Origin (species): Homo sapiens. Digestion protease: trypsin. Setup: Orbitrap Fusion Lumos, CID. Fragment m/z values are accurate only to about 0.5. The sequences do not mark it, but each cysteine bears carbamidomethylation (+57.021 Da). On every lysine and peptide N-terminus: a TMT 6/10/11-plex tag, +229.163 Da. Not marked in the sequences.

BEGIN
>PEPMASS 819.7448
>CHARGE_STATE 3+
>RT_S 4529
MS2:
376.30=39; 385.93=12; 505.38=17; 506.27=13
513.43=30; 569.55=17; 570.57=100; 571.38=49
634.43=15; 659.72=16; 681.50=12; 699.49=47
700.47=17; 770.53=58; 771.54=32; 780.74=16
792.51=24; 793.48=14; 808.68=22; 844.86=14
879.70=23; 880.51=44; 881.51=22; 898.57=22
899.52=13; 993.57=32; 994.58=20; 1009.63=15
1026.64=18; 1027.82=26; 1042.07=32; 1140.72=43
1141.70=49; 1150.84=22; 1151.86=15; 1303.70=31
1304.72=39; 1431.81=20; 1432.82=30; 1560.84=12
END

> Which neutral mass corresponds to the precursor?
M = (m/z − 1.00728) × 3 = 2456.213 Da.

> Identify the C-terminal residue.
It is lysine (K).

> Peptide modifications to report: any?
Nope.

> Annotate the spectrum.
| m/z | ion |
|---|---|
| 376.30 | y1 +K |
| 513.43 | y2 +H |
| 570.57 | y3 +G |
| 699.49 | y4 +E |
| 770.53 | y5 +A |
| 898.57 | y6 +Q |
| 1026.64 | y7 +Q |
| 659.72 | y9++ +YQ |
| 634.43 | b3 +FEQ |
| 792.51 | b5 +SA |
| 993.57 | b7 +SN |
| 1140.72 | b8 +F |
| 1303.70 | b9 +Y |
| 1431.81 | b10 +Q |
| 780.74 | b11++ +Q |
| 844.86 | b12++ +Q |
| 681.50 | y4-H2O |
| 1009.63 | y7-NH3 |
| 1560.84 | y11-H2O |
| 385.93 | y5++ or y8+++ |
| 571.38 | y3 13C |
| 700.47 | y4 13C |
| 771.54 | y5 13C |
| 793.48 | b5 13C |
| 899.52 | y6 13C |
| 994.58 | b7 13C |

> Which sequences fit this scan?
FEQSASNFYQQQAEGHK
Confidence: 99%